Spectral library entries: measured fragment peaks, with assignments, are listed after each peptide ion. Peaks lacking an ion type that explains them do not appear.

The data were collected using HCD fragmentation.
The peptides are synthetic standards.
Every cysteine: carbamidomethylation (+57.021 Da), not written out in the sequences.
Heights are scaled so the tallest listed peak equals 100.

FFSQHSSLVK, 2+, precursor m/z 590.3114
110.071	13	Imm-H
120.081	100	Imm-F
129.102	15	y1-H2O
130.086	19	y1-NH3
147.113	27	y1
225.097	5	HS internal
246.181	11	y2
267.149	55	a2
295.144	14	b2
335.697	4	y6^2+
353.157	6	SQH internal
391.216	4	y7-NH3^2+
425.212	5	HSSL internal
440.189	7	SQHS internal
443.243	9	y8^2+
446.297	7	y4
516.777	7	y9^2+
533.330	16	y5
647.293	4	b5
670.388	20	y6
781.422	4	y7-NH3
798.445	4	y7
803.344	6	b7-H2O
821.359	5	b7
885.478	27	y8
916.429	6	b8-H2O
934.440	5	b8
1032.555	4	y9
Assignment confidence: 99%

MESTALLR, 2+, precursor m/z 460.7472
104.053	2	Imm-M
158.093	1	y1-NH3
175.119	10	y1
233.095	47	a2
242.113	2	STA-H2O internal
243.080	1	b2-H2O
260.125	2	STA internal
261.090	25	b2
271.177	3	y2-NH3
288.203	5	y2
330.112	2	b3-H2O
348.122	2	b3
373.209	3	STAL internal
384.262	2	y3-NH3
401.287	8	y3
472.324	13	y4
573.372	14	y5
642.394	4	y6-H2O
660.404	100	y6
771.436	9	y7-H2O
789.446	39	y7
Assignment confidence: 99%

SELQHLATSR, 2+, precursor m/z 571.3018
110.071	20	Imm-H
175.119	14	y1
189.087	33	a2
217.082	75	b2
223.155	7	HL-CO internal
242.150	13	LQ internal
245.124	6	y2-NH3
251.150	11	HL internal
262.151	6	y2
330.165	15	b3
342.693	38	y6^2+
363.198	16	y3
379.208	9	LQH internal
397.717	18	y7-H2O^2+
398.211	17	y7-NH3^2+
434.235	65	y4
458.223	4	b4
463.264	10	y8^2+
547.320	77	y5
562.789	4	precursor-NH3^2+
567.289	10	a5
595.283	11	b5
666.367	4	y6-H2O
667.354	7	y6-NH3
684.378	100	y6
708.366	5	b6
794.426	5	y7-H2O
795.412	15	y7-NH3
812.437	38	y7
925.521	18	y8
Assignment confidence: 99%